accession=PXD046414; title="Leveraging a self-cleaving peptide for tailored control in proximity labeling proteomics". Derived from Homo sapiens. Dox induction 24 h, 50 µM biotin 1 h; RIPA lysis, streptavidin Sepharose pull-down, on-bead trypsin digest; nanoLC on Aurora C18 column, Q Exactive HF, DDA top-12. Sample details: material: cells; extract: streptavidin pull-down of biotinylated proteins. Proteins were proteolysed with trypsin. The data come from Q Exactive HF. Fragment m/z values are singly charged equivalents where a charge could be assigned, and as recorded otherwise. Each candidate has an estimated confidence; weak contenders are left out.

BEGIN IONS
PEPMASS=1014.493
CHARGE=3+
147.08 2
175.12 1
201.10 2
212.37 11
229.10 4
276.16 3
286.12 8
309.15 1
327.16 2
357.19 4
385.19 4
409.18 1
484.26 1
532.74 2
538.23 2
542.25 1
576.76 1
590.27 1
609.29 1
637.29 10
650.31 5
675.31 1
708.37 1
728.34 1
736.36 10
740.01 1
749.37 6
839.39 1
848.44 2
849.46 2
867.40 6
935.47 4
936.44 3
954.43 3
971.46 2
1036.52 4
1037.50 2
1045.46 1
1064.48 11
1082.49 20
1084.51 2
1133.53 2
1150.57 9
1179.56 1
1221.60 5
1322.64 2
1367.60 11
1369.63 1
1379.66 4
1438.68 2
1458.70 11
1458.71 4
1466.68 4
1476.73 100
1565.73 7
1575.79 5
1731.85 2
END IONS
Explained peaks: y_1+ (175.12), y_2+ (276.16), y_6+ (650.31), y_7+ (749.37), y_8+ (848.44), y_9+ (935.47), y_10+ (1036.52), y_11+ (1150.57), y_12+ (1221.60), y_13+ (1322.64), y_14+ (1379.66), y_15+ (1476.73), y_16+ (1575.79), y_18+ (1731.85), b_5+ (538.23), b_6+ (637.29), b_7+ (736.36), b_8+ (867.40), b_9+ (954.43), b_10+ (1082.49), b_11+ (1179.56), b_11++ (590.27), b_13+ (1367.60), b_14+ (1466.68), b_15+ (1565.73), y_11-NH3+ (1133.53), y_15-H2O+ (1458.71), b_10-H2O+ (1064.48), b_10-H2O++ (532.74), b_13-H2O++ (675.31), b_21-NH3++ (1045.46), a_7+ (708.37), a_14+ (1438.68), PM-CO internal (201.10), PM internal (229.10), PMG internal (286.12), PGTA internal (327.16), PMGV internal (385.19), DHGV internal (409.18), PMGVV internal (484.26), PGTANT internal (542.25)
Top hit: VEDHGVVMSQPMGVVPGTANTSVVTSGETR 99%
Modified residues: none
Calculated monoisotopic mass: 3040.4594 Da
Protein match: Nuclear receptor corepressor 1 (NCOR1, O75376)
Residues: 2279-2308
Order not fixed by the main ion series: V1-G5, T25-E28